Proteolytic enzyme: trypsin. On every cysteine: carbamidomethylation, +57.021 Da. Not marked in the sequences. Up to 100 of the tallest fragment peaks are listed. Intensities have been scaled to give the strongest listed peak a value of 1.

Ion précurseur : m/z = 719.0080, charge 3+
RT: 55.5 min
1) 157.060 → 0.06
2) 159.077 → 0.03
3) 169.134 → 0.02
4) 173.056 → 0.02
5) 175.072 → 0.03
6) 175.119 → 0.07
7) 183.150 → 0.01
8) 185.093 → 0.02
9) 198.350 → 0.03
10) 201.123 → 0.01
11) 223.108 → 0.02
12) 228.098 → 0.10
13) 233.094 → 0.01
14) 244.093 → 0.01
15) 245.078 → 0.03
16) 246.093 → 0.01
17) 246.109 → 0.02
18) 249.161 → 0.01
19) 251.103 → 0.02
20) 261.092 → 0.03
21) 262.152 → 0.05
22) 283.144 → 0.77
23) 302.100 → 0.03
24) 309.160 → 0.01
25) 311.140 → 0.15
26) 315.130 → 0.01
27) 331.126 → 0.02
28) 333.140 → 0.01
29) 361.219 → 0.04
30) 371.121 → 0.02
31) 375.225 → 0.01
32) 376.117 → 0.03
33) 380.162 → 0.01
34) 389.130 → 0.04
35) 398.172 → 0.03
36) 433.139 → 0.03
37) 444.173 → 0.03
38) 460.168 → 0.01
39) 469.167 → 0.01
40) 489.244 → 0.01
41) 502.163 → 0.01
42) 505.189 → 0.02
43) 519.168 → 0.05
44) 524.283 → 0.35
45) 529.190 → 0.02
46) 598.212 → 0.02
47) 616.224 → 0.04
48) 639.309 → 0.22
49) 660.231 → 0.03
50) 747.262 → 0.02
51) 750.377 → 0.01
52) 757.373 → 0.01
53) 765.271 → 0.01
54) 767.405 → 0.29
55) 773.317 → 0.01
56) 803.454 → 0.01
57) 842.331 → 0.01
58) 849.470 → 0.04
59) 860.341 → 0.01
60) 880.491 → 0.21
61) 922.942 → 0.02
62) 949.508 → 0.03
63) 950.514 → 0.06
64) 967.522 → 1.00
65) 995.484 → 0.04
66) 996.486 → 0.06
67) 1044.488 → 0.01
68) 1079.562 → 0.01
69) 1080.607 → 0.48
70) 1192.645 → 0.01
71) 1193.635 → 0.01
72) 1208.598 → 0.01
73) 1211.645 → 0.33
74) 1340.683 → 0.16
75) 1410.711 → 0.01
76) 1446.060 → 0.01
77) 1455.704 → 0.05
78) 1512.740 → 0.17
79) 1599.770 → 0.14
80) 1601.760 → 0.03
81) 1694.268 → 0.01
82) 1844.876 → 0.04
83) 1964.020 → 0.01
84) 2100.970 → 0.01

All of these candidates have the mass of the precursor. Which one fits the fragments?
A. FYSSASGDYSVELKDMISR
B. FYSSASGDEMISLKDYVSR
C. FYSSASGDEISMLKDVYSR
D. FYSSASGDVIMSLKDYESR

Candidate B.

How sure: 99%
Peak labels:
  157.060 int. SS-H2O
  159.077 int. SA
  173.056 int. GD
  175.072 int. SS
  175.119 y1+
  201.123 int. IS
  223.108 int. YS-CO
  228.098 int. SSA-H2O
  233.094 int. EM-CO
  245.078 int. DE
  246.109 int. SSA
  251.103 int. YS
  261.092 int. EM
  262.152 y2+
  283.144 a2+
  302.100 int. GDE
  311.140 b2+
  331.126 int. ASGD
  333.140 int. SSAS
  361.219 y3+
  376.117 int. DEM
  380.162 b3-H2O+
  389.130 int. SGDE
  398.172 b3+
  433.139 int. GDEM
  524.283 y4+
  639.309 y5+
  750.377 y6-NH3+
  767.405 y6+
  880.491 y7+
  922.942 y17++
  949.508 y8-H2O+
  967.522 y8+
  1080.607 y9+
  1193.635 y10-H2O+
  1211.645 y10+
  1340.683 y11+
  1455.704 y12+
  1512.740 y13+
  1599.770 y14+
  1844.876 y17+